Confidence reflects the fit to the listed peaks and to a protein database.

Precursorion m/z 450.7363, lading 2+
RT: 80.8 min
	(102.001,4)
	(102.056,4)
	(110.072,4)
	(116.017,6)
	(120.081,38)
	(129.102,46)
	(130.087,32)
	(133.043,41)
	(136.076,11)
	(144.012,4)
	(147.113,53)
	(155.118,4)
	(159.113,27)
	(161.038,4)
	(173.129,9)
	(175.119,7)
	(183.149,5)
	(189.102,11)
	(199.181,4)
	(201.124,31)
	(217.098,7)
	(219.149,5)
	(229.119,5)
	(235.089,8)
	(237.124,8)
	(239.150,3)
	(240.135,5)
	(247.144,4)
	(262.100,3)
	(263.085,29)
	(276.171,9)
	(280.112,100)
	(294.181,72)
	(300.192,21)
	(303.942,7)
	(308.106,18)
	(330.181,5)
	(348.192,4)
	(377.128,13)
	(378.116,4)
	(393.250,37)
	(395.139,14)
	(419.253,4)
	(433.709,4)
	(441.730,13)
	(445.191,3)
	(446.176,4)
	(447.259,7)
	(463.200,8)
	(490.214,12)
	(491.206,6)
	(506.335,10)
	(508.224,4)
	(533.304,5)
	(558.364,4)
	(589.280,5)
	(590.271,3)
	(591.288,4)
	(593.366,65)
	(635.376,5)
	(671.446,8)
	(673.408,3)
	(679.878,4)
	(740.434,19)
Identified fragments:
147.113 → y_1 +K
294.181 → y_2 +F
393.250 → y_3 +V
506.335 → y_4 +I
593.366 → y_5 +S
740.434 → y_6 +F
308.106 → b_2 +C(cam)F
395.139 → b_3 +S
508.224 → b_4 +I
129.102 → y_1-H2O
130.087 → y_1-NH3
276.171 → y_2-H2O
377.128 → b_3-H2O
490.214 → b_4-H2O
589.280 → b_5-H2O
133.043 → a_1
280.112 → a_2
441.730 → parent-H2O^2
173.129 → SI-CO internal
201.124 → SI internal
219.149 → VF-CO internal
247.144 → VF internal
300.192 → SIV internal
330.181 → FSI-H2O internal
348.192 → FSI internal
447.259 → FSIV internal
120.081 → immonium F
Leading candidate: C(cam)FSIVFK (0.99)
Chemical formula: C43H65N9O10S | Monoisotopic mass: 899.4575 Da | Error: +0.6 ppm | Organism: Mus musculus | Neutral mass: 899.458 Da

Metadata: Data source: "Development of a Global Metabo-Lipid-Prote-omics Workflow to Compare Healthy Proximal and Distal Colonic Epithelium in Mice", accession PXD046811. Species: Mus musculus. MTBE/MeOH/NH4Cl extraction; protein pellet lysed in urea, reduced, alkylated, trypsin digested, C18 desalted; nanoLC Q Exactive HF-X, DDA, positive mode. Sample details: genotype: wild type; health: healthy. Proteins were cut into peptides with trypsin. Measured on Q Exactive HF-X (HCD).